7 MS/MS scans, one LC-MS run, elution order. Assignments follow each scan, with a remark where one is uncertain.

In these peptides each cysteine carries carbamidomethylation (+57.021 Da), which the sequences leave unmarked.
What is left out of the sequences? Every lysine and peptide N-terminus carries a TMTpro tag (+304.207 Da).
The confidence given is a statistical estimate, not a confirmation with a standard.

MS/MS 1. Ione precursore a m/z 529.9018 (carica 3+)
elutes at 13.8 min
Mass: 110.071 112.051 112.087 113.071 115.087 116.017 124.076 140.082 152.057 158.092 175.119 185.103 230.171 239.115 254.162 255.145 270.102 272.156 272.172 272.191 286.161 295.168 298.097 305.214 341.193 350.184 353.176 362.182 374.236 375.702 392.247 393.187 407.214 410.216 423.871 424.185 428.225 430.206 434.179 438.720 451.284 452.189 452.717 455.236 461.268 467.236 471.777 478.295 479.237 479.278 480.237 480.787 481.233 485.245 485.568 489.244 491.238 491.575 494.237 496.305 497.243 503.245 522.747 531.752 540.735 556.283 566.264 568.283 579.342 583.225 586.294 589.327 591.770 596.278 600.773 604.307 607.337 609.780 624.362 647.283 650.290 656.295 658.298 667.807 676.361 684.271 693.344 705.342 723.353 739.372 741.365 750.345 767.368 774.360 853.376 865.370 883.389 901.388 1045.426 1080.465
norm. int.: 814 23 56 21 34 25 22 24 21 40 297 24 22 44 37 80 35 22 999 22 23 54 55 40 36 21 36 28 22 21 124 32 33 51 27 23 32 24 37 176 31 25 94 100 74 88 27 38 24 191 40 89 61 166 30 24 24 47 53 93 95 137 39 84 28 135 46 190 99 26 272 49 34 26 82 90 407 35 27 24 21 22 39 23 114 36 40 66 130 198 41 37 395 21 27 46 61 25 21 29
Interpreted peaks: 175.119 y1, 272.172 y2, 583.225 y5, 684.271 y6, 392.247 b1, 479.278 b2, 607.337 b3, 767.368 b4, 452.717 b5²⁺, 503.245 b6²⁺, 531.752 b7²⁺, 158.092 y1-NH3, 254.162 y2-H2O, 255.145 y2-NH3, 341.193 y3-H3PO4, 428.225 y4-H3PO4, 485.245 y5-H3PO4, 586.294 y6-H3PO4, 723.353 y7-H3PO4, 362.182 y7-H3PO4²⁺, 883.389 y8-H3PO4, 461.268 b2-H2O, 589.327 b3-H2O, 750.345 b4-NH3, 494.237 b6-H2O²⁺, 522.747 b7-H2O²⁺, 566.264 b8-H2O²⁺, 609.780 b9-H3PO4²⁺, 451.284 a2, 579.342 a3, 739.372 a4, 497.243 precursor-H3PO4³⁺, 239.115 int HT, 270.102 int CH-CO, 298.097 int CH, 110.071 Imm-H, 112.087 Imm-R-NH3, 305.214 intact tag
Peptide call: SSQCHTGSS[+79.9663]PR
Confidence: fairly high
Lower-ranked matches: SSQCHTGS[+79.9663]SPR (very low)
Same sequence; the site is what is uncertain.
Calculated mass: 1586.6833 Da
Precursor mass error: +0.2 ppm
Precursor neutral mass: 1586.684 Da

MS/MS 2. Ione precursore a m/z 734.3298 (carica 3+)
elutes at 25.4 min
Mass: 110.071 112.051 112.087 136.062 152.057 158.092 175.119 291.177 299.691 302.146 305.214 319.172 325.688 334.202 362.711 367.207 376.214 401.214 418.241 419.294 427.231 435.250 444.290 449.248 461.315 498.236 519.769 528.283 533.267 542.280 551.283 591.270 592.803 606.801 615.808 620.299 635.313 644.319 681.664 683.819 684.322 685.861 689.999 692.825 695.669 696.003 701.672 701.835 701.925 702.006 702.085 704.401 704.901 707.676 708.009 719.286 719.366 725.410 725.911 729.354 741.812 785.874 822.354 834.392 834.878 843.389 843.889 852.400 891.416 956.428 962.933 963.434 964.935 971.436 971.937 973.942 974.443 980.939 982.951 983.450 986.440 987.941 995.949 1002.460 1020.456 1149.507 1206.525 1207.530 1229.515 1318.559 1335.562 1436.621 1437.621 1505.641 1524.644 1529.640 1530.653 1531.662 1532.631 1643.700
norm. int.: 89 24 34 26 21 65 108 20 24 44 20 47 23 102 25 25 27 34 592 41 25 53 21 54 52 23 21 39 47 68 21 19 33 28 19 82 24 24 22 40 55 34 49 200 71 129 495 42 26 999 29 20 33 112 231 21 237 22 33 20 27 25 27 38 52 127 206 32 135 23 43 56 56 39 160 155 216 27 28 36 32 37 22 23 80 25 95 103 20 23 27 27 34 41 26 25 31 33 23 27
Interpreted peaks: 175.119 y1, 319.172 y3, 418.241 y4, 533.267 y5, 620.299 y6, 719.366 y7, 834.392 y8, 891.416 y9, 1020.456 y10, 1149.507 y11, 1206.525 y12, 1335.562 y13, 1436.621 y14, 461.315 b1, 299.691 b2²⁺, 498.236 b5²⁺, 591.270 b7²⁺, 741.812 b10²⁺, 158.092 y1-NH3, 302.146 y3-NH3, 401.214 y4-NH3, 1002.460 y10-H2O, 1505.641 y15-H3PO4, 291.177 b2-NH3²⁺, 334.202 b3-H3PO4²⁺, 449.248 b5-H3PO4²⁺, 542.280 b7-H3PO4²⁺, 606.801 b8-H3PO4²⁺, 635.313 b9-H3PO4²⁺, 692.825 b10-H3PO4²⁺, 785.874 b12-H3PO4²⁺, 843.389 b13-H3PO4²⁺, 701.672 precursor-H3PO4³⁺, 110.071 Imm-H, 112.087 Imm-R-NH3, 305.214 intact tag, 702.006 precursor-H3PO4³⁺ 13C, 843.889 b13-H3PO4²⁺ 13C, 1207.530 y12 13C, 1437.621 y14 13C
Peptide call: RHS[+79.9663]TEGEEGDVSDVGSR
Confidence: high
Calculated mass: 2199.9718 Da
Precursor mass error: -1.9 ppm
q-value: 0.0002
Precursor neutral mass: 2199.968 Da

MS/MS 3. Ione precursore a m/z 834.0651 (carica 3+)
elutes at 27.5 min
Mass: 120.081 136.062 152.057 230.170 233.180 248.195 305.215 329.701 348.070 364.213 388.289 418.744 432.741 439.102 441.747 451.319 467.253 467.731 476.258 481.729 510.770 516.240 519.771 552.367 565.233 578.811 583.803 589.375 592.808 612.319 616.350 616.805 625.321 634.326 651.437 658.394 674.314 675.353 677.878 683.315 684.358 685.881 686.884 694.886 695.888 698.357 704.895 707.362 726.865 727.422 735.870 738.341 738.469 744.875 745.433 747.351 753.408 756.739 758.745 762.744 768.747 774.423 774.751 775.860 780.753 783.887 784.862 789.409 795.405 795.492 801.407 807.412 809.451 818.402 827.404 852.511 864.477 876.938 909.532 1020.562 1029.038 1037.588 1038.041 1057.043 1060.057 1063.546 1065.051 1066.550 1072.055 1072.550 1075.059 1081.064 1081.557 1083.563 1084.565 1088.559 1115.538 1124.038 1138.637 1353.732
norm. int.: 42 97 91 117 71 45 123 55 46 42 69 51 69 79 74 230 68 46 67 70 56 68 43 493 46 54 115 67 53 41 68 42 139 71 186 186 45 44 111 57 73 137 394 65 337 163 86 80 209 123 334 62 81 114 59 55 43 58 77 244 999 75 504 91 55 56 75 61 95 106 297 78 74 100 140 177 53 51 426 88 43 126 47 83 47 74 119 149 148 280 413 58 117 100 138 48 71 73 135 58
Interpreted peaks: 451.319 y1, 552.367 y2, 651.437 y3, 738.469 y4, 795.492 y5, 852.511 y6, 909.532 y7, 1037.588 y8, 1138.637 y9, 1353.732 y11, 589.375 b3, 1020.562 y8-NH3, 658.394 b4-H3PO4, 329.701 b4-H3PO4²⁺, 745.433 b5-H3PO4, 441.747 b6-H3PO4²⁺, 481.729 b6-H2O²⁺, 565.233 b7-H2O²⁺, 683.315 b10-H3PO4²⁺, 747.351 b11-H3PO4²⁺, 775.860 b12-H3PO4²⁺, 801.407 precursor-H3PO4³⁺, 305.215 intact tag
Peptide call: GRAS[+79.9663]SHS[+79.9663]SQTQGGGSVTK
Confidence: medium
Lower-ranked matches: GRAS[+79.9663]S[+79.9663]HSSQTQGGGSVTK (very low); GRAS[+79.9663]SHSS[+79.9663]QTQGGGSVTK (very low); GRAS[+79.9663]SHSSQT[+79.9663]QGGGSVTK (very low)
Same sequence; the site is what is uncertain.
Precursor neutral mass: 2499.173 Da

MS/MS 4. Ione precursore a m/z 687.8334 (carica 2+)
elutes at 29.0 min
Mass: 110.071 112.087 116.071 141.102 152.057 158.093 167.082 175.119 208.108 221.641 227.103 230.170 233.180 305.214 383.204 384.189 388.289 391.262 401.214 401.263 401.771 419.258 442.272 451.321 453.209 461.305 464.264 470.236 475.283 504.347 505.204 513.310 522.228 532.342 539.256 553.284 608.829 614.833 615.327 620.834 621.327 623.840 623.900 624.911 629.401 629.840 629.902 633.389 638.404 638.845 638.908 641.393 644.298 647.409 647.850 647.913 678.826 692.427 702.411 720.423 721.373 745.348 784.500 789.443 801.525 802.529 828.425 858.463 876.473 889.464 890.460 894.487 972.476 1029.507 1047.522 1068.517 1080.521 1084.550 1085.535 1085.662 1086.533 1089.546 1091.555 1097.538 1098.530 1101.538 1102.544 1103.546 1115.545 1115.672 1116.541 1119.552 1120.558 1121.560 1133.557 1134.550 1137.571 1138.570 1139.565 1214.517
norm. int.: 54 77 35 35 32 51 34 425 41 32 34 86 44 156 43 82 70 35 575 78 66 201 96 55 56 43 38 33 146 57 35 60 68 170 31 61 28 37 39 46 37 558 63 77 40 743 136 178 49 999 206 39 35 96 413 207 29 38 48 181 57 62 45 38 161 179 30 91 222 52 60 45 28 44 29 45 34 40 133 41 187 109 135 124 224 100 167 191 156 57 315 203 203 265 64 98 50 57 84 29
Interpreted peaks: 175.119 y1, 401.214 y3, 419.258 b1, 532.342 b2, 633.389 b3, 720.423 b4, 158.093 y1-NH3, 383.204 y3-H2O, 384.189 y3-NH3, 470.236 y4-H3PO4, 644.298 y6-H3PO4, 745.348 y7-H3PO4, 702.411 b4-H2O, 789.443 b5-H2O, 876.473 b6-H3PO4, 391.262 a1, 504.347 a2, 692.427 a4, 638.845 precursor-H3PO4²⁺, 678.826 precursor-H2O²⁺, 112.087 Imm-R-NH3, 305.214 intact tag
Peptide call: NITSSS[+79.9663]PER
Confidence: fairly high
Calculated mass: 1373.6513 Da
Precursor mass error: +0.7 ppm
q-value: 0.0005
Precursor neutral mass: 1373.652 Da

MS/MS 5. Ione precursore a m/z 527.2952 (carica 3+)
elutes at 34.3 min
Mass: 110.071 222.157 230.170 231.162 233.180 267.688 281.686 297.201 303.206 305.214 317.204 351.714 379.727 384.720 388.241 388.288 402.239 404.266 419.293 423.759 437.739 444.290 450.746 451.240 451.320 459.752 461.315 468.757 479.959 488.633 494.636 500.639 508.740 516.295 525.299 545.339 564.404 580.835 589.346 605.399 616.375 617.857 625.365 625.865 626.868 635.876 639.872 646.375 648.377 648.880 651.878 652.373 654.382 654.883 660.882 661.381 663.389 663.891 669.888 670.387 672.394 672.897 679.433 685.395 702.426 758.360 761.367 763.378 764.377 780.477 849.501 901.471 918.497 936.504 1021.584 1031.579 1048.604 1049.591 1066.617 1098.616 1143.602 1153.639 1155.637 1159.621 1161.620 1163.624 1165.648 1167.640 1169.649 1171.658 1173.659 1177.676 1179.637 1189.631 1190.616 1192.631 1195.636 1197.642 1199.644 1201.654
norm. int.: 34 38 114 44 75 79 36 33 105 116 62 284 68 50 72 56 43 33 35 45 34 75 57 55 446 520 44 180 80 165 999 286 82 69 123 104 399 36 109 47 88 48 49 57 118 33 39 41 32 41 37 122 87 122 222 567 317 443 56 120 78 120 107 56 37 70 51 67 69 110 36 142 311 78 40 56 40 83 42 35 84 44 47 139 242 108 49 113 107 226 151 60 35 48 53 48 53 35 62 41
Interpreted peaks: 451.320 y1, 564.404 y2, 679.433 y3, 780.477 y4, 461.315 b1, 231.162 b1²⁺, 281.686 b2²⁺, 317.204 b3²⁺, 508.740 b6²⁺, 849.501 y5-H3PO4, 1021.584 y7-H3PO4, 545.339 b2-NH3, 616.375 b3-NH3, 702.426 b4-H3PO4, 351.714 b4-H3PO4²⁺, 402.239 b5-H3PO4²⁺, 918.497 b6-H3PO4, 459.752 b6-H3PO4²⁺, 1031.579 b7-H3PO4, 516.295 b7-H3PO4²⁺, 605.399 a3, 494.636 precursor-H3PO4³⁺, 305.214 intact tag
Peptide call: RTAS[+79.9663]TDLK
Confidence: high
Calculated mass: 1578.8628 Da
Precursor mass error: +0.6 ppm
Precursor neutral mass: 1578.864 Da

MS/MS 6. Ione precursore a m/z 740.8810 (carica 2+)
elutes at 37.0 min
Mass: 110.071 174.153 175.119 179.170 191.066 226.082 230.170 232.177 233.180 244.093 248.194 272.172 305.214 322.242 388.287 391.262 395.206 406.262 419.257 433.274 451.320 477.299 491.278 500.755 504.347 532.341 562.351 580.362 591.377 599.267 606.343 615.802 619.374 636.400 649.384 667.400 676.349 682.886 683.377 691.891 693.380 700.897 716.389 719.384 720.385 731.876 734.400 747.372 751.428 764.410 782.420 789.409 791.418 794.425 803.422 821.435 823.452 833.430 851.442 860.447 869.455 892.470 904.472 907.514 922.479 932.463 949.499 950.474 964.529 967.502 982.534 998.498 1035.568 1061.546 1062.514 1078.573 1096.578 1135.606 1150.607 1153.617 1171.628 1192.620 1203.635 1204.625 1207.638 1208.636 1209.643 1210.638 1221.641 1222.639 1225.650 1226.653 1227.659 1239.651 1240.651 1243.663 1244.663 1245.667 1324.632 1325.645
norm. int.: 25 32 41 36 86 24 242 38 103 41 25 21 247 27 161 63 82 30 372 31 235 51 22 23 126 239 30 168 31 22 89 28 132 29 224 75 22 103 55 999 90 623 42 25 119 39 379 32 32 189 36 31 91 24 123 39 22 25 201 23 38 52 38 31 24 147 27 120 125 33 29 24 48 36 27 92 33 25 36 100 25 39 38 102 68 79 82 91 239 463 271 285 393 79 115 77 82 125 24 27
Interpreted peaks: 451.320 y1, 580.362 y2, 419.257 b1, 532.341 b2, 619.374 b3, 734.400 b4, 562.351 y2-H2O, 649.384 y3-H3PO4, 764.410 y4-H3PO4, 851.442 y5-H3PO4, 964.529 y6-H3PO4, 716.389 b4-H2O, 803.422 b5-H3PO4, 932.463 b6-H3PO4, 391.262 a1, 504.347 a2, 591.377 a3, 691.891 precursor-H3PO4²⁺, 731.876 precursor-H2O²⁺, 305.214 intact tag
Peptide call: NLSDS[+79.9663]EK
Confidence: high
Calculated mass: 1479.7467 Da
Precursor mass error: +0.5 ppm
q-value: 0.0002
Precursor neutral mass: 1479.747 Da

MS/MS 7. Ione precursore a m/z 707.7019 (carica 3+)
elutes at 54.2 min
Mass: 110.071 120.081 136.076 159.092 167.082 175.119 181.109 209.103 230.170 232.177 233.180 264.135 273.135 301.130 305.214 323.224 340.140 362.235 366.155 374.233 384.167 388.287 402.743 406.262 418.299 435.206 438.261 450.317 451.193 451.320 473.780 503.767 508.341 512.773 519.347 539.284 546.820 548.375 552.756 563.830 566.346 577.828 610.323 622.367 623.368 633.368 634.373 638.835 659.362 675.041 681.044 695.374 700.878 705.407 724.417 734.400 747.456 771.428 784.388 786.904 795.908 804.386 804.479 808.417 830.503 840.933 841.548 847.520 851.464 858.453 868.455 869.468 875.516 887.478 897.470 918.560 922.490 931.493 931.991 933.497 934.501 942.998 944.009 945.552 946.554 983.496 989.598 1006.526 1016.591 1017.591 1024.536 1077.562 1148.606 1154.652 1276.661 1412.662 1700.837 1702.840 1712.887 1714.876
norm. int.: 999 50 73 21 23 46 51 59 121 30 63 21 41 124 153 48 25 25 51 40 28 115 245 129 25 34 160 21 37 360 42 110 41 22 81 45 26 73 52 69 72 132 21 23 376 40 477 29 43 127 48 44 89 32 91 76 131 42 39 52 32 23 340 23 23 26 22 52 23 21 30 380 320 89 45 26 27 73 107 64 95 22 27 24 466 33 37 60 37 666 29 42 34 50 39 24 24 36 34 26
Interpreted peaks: 451.320 y1, 566.346 y2, 623.368 y3, 804.386 y4, 552.756 y6²⁺, 406.262 b1, 519.347 b2, 634.373 b3, 747.456 b4, 804.479 b5, 875.516 b6, 946.554 b7, 1017.591 b8, 1154.652 b9, 577.828 b9²⁺, 659.362 b10²⁺, 869.468 y5-H3PO4, 1006.526 y6-H3PO4, 503.767 y6-H3PO4²⁺, 1077.562 y7-H3PO4, 539.284 y7-H3PO4²⁺, 1148.606 y8-H3PO4, 610.323 y9-H3PO4²⁺, 1276.661 y10-H3PO4, 638.835 y10-H3PO4²⁺, 695.374 y11-H3PO4²⁺, 700.878 b11-H3PO4²⁺, 786.904 b13-H3PO4²⁺, 847.520 a6, 918.560 a7, 989.598 a8, 675.041 precursor-H3PO4³⁺, 181.109 int AH-CO, 209.103 int AH, 273.135 int HY-CO, 301.130 int HY, 110.071 Imm-H, 136.076 Imm-Y, 305.214 intact tag
Peptide call: TIDLGAAAHYT[+79.9663]GDK
Confidence: high
Calculated mass: 2120.0800 Da
Precursor mass error: +1.8 ppm
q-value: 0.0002
Precursor neutral mass: 2120.084 Da

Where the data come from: Origin (species): Homo sapiens. CSK lysis, reduction/alkylation, LysC/trypsin digestion, TMTpro 16plex labelling, pooling, high pH reversed-phase fractionation, Fe-NTA phosphopeptide enrichment; nanoLC on Aurora C18, 100 min gradient, Orbitrap Exploris 480 turboTMTpro, HCD. Sample conditions: strain: HEC-50B; material: cells; time: 12 days culture; extract: phosphopeptides (Fe-NTA enrichment); mixed conditions: wild type and MAPK14 knockout, 2D monolayer and 3D spheroid; fraction: 1. Digestion was done with trypsin. Run on Orbitrap Exploris 480, fragmented with HCD.